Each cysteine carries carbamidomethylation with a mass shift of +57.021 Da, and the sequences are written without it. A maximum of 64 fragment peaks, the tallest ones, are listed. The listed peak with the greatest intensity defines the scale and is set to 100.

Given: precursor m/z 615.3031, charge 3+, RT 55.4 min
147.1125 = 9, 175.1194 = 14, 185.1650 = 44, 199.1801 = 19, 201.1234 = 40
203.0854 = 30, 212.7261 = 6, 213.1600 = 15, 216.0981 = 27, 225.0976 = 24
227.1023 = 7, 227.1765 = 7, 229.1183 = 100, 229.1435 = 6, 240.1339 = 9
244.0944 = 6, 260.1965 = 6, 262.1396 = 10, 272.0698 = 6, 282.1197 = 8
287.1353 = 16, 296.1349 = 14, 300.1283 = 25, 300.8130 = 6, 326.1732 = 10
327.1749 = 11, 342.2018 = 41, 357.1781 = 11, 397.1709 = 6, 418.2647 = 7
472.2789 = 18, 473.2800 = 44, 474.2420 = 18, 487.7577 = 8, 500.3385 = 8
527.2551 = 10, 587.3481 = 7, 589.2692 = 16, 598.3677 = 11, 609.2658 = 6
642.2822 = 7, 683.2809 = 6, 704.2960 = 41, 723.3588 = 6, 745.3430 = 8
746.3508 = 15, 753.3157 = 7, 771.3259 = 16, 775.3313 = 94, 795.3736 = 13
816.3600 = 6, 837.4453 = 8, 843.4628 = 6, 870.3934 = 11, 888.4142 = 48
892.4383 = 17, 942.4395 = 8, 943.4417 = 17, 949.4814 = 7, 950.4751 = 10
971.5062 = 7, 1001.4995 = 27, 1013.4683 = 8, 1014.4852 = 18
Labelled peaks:
300.1283	y3 +HSG
527.2551	y6 +AGV
642.2822	y7 +D
771.3259	y8 +E
870.3934	y9 +V
816.3600	y16(2+)
213.1600	b2 +VI
837.4453	b8
487.7577	b9(2+) +H
723.3588	b14(2+)
282.1197	y3-H2O
753.3157	y8-H2O
185.1650	a2
Top hit: VISHAISEHVEDAGVHSG
Probability: 0.90
Other candidates: -
Calculated monoisotopic mass: 1842.8860 Da
Intensity explained: 16%
Protein match: Carbamoyl-phosphate synthase [ammonia], mitochondrial (Cps1, P07756)
Protein's organism: Rattus norvegicus
Precursor neutral mass: 1842.887 Da
Specificity: one end was not made by the enzyme
Order not fixed by the main ion series: V1-I2, S3-E8, A13-G14, H16-G18

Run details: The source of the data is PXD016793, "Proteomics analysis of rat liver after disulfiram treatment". The sample was taken from Rattus norvegicus. Experimental condition: strain: Sprague-Dawley; material: liver; treatment: none (standard diet alone); dose: 0 mg/kg body weight; medium: standard diet; time: 12 weeks. The peptides come from proteins digested with trypsin. Spectra were recorded on Q Exactive using HCD fragmentation.